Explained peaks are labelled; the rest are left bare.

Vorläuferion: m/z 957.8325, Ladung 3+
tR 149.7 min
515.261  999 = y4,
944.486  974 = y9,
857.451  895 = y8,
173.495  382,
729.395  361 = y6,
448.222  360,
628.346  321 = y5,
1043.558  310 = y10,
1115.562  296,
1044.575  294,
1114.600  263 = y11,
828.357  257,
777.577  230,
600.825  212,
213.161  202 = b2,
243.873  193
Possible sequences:
  VIEEPTSLMDIFPTLAAVSGATLPQDR | probable
Formula: C127H207N31O42S | Calculated monoisotopic mass: 2870.4736 Da | Bond coverage: 8 of 26 | Stretches of unproven order: V1-I2, E3-A16, G20-A21, P24-R27

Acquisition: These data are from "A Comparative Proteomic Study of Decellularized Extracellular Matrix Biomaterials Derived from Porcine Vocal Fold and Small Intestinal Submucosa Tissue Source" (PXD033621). The sample was prepared from Sus scrofa. Experimental condition: material: vocal fold; treatment: decellularized. Cleavage enzyme: trypsin. The spectra were recorded on Orbitrap Fusion.